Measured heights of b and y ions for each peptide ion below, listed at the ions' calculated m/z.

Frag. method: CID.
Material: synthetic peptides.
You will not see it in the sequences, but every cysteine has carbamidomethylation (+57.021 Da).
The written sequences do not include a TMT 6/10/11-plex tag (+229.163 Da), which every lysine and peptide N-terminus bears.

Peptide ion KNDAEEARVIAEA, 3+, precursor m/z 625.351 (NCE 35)
294.218 2 b1^2
351.239 3 b2^2
408.753 100 b3^2
444.271 19 b4^2
508.792 19 b5^2
529.777 1 y10^2
573.314 38 b6^2
587.428 9 b1
608.832 4 b7^2
644.312 1 y12^2
658.388 7 y6
686.883 3 b8^2
701.471 2 b2
729.425 30 y7
736.417 4 b9^2
792.959 7 b10^2
816.498 5 b3
828.478 11 b11^2
858.468 59 y8
892.999 6 b12^2
987.511 8 y9
1058.548 34 y10
1287.618 1 y12

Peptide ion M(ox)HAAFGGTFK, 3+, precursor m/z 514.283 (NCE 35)
257.636 12 b2^2
262.176 3 y2^2
293.154 46 b3^2
312.700 6 y3^2
328.673 100 b4^2
341.210 1 y4^2
369.721 4 y5^2
376.276 71 y1
377.206 18 b1
402.207 93 b5^2
430.718 74 b6^2
443.255 35 y6^2
459.229 71 b7^2
478.774 11 y7^2
523.344 89 y2
583.287 25 b9^2
585.302 11 b3
624.392 26 y3
656.339 26 b4
681.413 32 y4
738.435 51 y5
803.407 6 b5
860.429 1 b6
885.503 18 y6
917.450 1 b7
956.540 4 y7

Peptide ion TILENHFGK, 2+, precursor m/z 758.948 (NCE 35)
331.218 36 b1
359.216 2 y4^2
376.276 24 y1
416.237 13 y5^2
433.297 73 y2
444.302 53 b2
469.269 1 b6^2
537.301 7 y7^2
542.803 2 b7^2
557.386 53 b3
571.314 2 b8^2
580.366 100 y3
593.843 13 y8^2
686.429 100 b4
717.424 70 y4
800.472 60 b5
831.467 92 y5
937.530 69 b6
960.510 60 y6
1073.594 67 y7
1084.599 39 b7
1141.620 19 b8
1186.678 30 y8

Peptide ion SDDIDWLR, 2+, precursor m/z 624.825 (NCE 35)
175.119 1 y1
288.203 1 y2
317.202 2 b1
432.229 18 b2
466.727 2 y7^2
474.282 100 y3
547.256 47 b3
589.309 2 y4
660.340 4 b4
702.393 37 y5
775.367 100 b5
817.420 13 y6
932.447 2 y7
961.446 9 b6
1074.531 8 b7

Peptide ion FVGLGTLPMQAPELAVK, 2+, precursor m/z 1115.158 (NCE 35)
376.276 9 y1
377.239 9 b1
475.344 8 y2
476.307 10 b2
533.328 13 b3
546.381 8 y3
646.413 16 b4
659.465 8 y4
703.434 14 b5
788.508 2 y5
804.482 40 b6
885.561 45 y6
917.566 52 b7
956.598 18 y7
1014.619 1 b8
1084.656 7 y8
1145.659 4 b9
1215.697 3 y9
1273.718 11 b10
1312.750 100 y10
1344.755 18 b11
1425.834 12 y11
1526.881 5 y12
1570.850 3 b13
1583.903 14 y13
1683.934 3 b14
1696.987 2 y14
1754.008 7 y15
1754.971 8 b15
1853.077 3 y16
1854.040 7 b16

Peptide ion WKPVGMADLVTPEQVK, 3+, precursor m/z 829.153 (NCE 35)
376.276 17 y1
387.257 3 b2^2
415.253 7 y5^2
465.777 6 y6^2
475.344 9 y2
485.318 2 b4^2
513.829 2 b5^2
571.853 1 y8^2
579.349 6 b6^2
603.403 14 y3
614.867 8 b7^2
672.381 100 b8^2
728.923 78 b9^2
730.405 10 y11^2
732.445 6 y4
773.507 6 b2
778.457 100 b10^2
808.450 1 y13^2
930.546 39 y6
942.029 4 b13^2
969.629 2 b4
1006.058 2 b14^2
1029.614 13 y7
1035.605 2 y15^2
1055.592 6 b15^2
1142.698 8 y8
1157.691 1 b6
1228.728 2 b7
1257.725 2 y9
1343.755 2 b8
1456.839 1 b9
1555.907 5 b10
1656.955 2 b11

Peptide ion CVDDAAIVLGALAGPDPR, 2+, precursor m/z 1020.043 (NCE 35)
390.201 6 b1
489.269 7 b2
541.273 5 y5
604.296 32 b3
612.310 6 y6
719.323 49 b4
725.394 3 y7
790.360 11 b5
796.431 3 y8
853.453 14 y9
861.397 16 b6
966.537 8 y10
974.481 36 b7
1065.605 12 y11
1073.550 26 b8
1178.689 8 y12
1186.634 24 b9
1243.655 6 b10
1249.726 5 y13
1314.693 14 b11
1320.763 34 y14
1427.777 12 b12
1435.790 27 y15
1498.814 20 b13
1550.817 5 y16
1555.835 14 b14
1649.886 4 y17
1767.915 100 b16
1864.968 2 b17

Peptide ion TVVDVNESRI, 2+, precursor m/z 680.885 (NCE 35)
331.218 10 b1
375.235 32 y3
430.286 12 b2
504.278 1 y4
529.355 13 b3
615.338 18 b9^2
618.321 3 y5
644.382 100 b4
717.389 84 y6
743.450 13 b5
832.416 9 y7
857.493 10 b6
931.484 12 y8
986.536 42 b7
1030.553 11 y9
1073.568 4 b8